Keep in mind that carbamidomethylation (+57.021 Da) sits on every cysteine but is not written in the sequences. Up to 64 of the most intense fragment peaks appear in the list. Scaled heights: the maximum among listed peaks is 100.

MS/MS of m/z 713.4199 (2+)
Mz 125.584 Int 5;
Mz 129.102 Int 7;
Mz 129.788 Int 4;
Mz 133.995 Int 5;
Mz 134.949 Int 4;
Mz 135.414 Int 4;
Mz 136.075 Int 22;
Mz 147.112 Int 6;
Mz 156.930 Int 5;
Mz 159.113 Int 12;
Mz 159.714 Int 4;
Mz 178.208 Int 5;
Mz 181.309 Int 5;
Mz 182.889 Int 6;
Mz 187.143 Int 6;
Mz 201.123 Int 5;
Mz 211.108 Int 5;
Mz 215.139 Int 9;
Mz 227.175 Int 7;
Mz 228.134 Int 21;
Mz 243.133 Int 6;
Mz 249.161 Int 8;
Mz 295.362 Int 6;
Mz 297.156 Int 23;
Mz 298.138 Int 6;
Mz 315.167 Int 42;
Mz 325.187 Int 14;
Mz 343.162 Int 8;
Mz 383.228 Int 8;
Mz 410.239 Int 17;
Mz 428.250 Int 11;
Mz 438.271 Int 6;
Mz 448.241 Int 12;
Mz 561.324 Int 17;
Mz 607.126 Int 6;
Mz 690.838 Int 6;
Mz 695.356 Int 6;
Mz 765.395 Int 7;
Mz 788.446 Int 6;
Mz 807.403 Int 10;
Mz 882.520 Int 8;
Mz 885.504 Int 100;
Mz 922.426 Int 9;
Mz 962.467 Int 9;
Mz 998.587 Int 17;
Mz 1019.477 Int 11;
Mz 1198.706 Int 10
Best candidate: INSLIPVQIGTE(+14.02)K [0.85]; alternatively anything else [0.15]
Mods: methylation on E12
Error: +1.0 ppm
Explained intensity: 63%
Backbone bonds with an ion: 8 of 12
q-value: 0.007
Residues the ladder does not order: I1-N2, V7-Q8, G10-E12
Assigned peaks: {"129.10": "y1-H2O", "147.11": "y1", "201.12": "int SL", "211.11": "b2-NH3", "227.18": "int LI", "228.13": "b2", "297.16": "b3-H2O", "298.14": "b3-NH3", "315.17": "b3", "325.19": "int PVQ", "410.24": "b4-H2O", "428.25": "b4", "438.27": "int IPVQ", "448.24": "y4", "561.32": "y5", "788.45": "y7", "885.50": "y8", "998.59": "y9", "1198.71": "y11"}

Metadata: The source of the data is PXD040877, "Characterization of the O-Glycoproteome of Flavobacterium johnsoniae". Sampled organism(s): Flavobacterium johnsoniae UW101. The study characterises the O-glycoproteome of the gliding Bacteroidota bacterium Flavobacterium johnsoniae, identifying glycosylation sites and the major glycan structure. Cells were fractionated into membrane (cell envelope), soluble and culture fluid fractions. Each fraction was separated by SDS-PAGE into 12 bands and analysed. Proteins were proteolysed with trypsin. Data acquired on Orbitrap Fusion Lumos.